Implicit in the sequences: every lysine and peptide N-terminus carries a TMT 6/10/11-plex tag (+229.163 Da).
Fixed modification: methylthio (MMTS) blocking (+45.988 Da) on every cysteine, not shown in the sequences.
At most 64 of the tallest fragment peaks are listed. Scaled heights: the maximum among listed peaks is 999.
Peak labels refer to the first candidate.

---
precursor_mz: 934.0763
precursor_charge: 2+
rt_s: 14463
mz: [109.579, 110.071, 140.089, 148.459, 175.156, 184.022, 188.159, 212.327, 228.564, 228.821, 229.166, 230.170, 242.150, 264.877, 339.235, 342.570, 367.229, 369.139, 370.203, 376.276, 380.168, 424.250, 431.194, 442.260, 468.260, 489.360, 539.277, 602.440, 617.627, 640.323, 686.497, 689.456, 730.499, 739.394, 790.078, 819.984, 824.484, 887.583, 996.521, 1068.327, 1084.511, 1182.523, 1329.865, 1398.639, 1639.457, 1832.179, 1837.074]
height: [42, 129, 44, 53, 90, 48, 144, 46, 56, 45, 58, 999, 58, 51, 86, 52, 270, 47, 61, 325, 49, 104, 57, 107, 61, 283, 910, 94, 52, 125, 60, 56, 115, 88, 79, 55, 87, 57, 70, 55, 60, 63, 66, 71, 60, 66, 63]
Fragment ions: y1 at 376.276; y2 at 489.360; y3 at 602.440; y5 at 730.499; b1 at 367.229; b2 at 424.250; b3 at 539.277; b4 at 640.323; b5 at 739.394; b7-H2O(2+) at 468.260; a1 at 339.235; internal ALG at 242.150; imm. H at 110.071; intact tag at 230.170
Best hit: HGN(deam)TVLTALGAILK - near certain
Calculated mass: 1866.1344 Da | Share of listed intensity explained: 64% | Bonds covered: 9 of 13 | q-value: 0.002 | Precursor neutral mass: 1866.138 Da | Residues the ladder does not order: L6-L9, G10-A11

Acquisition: Sampled organism(s): Oryctolagus cuniculus. Recorded for this sample: strain: New Zealand White; material: left ventricular myocardium; tmt channels: daunorubicin-treated and saline control, 3 animals each. The sample was digested using trypsin. Peptides were fragmented with HCD and the spectra were recorded on Q Exactive.